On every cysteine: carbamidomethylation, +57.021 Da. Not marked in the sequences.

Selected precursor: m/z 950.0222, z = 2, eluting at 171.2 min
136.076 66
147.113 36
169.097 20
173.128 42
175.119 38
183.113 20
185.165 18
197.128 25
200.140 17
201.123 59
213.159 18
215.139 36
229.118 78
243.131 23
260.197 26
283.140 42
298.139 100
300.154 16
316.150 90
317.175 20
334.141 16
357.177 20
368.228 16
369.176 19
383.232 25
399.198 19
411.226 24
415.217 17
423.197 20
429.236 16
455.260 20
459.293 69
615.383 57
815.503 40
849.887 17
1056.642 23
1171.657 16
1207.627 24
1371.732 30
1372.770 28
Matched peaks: 147.11 y1+ +K | 260.20 y2+ +L | 459.29 y4+ +AQ | 615.38 y6+ +GV | 815.50 y8+ +SL | 1056.64 y10+ +LQ | 1171.66 y11+ +D | 1371.73 y13+ +EA | 229.12 b2+ +LD | 316.15 b3+ +S | 429.24 b4+ +L | 298.14 b3-H2O+ | 411.23 b4-H2O+ | 201.12 a2+ | 185.17 LV-CO internal | 213.16 LV internal | 300.15 VEA internal | 357.18 DLQ internal | 415.22 DSLV internal
Top candidate: LDSLVEADLQSLGVAQLK 99%
Mods: none
Elemental formula: C83H143N21O29
Observed mass: 1898.030 Da
Stretches of unproven order: L1-D2, E6-A7, L9-Q10, S11-L12, G13-V14, A15-Q16

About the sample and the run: In terms of species, the sample is from Schistosoma mansoni. Sample details: material: male posterior third (back end); time: adult, 45 days after mouse infection; sex: male. Proteins were cut into peptides with trypsin.